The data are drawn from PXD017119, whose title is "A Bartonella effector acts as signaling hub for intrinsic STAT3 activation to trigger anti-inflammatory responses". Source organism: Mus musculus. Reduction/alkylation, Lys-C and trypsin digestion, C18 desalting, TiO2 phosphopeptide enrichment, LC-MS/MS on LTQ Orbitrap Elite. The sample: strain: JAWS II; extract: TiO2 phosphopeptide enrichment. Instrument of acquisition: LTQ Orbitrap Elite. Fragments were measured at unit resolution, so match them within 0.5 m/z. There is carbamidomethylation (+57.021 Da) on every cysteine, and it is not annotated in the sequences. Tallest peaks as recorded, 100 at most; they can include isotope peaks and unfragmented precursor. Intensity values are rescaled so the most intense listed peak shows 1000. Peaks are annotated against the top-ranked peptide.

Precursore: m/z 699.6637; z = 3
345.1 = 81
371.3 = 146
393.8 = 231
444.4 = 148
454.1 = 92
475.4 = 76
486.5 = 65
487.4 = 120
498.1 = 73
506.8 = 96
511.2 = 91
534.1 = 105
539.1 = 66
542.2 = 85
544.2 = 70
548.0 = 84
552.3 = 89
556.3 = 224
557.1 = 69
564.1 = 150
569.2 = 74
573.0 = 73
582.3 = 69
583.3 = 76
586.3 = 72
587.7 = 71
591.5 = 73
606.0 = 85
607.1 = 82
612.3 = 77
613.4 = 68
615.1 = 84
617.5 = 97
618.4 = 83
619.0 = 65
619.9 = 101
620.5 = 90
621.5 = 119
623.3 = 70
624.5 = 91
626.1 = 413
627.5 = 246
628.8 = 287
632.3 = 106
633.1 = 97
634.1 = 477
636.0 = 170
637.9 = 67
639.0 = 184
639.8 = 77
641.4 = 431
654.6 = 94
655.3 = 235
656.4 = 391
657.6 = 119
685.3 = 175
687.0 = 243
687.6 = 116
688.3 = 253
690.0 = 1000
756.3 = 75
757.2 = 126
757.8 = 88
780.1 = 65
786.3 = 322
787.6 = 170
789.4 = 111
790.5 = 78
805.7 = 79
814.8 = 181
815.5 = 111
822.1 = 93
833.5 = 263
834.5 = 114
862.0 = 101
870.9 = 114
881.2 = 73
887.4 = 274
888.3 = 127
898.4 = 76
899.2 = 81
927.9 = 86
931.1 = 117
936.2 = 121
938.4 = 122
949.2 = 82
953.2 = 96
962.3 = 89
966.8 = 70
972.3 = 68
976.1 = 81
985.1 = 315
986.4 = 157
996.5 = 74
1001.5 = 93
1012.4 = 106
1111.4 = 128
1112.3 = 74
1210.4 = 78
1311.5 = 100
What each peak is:
371.3,y3 +PVR
552.3,y4 +T[Phospho]
786.3,y6 +PH
393.8,y6++
887.4,y7 +T
986.4,y8 +V
636.0,y11++ +ANV
870.9,y15++
927.9,y16++ +N
619.0,y16+++
985.1,y17++ +N
569.2,b5
898.4,b8 +EEA
1012.4,b9 +N
506.8,b9++
1111.4,b10 +V
556.3,b10++
1210.4,b11 +V
606.0,b11++
1311.5,b12 +T
656.4,b12++
688.3,y6-H3PO4
789.4,y7-H3PO4
881.2,b8-NH3
814.8,b15-H3PO4++
454.1,b4 or y4-H3PO4
822.1,y15-H3PO4++ or y14++
888.3,y7 13C
1112.3,b10 13C
Best match: KNNPDEEANVVTPHT[Phospho]PVR
Estimated probability: 0.99
Precursor mass error: +0.2 ppm
Protein's organism: Mus musculus
Neutral mass: 2095.969 Da
Order not fixed by the main ion series: P4-D5, P13-H14, P16-R18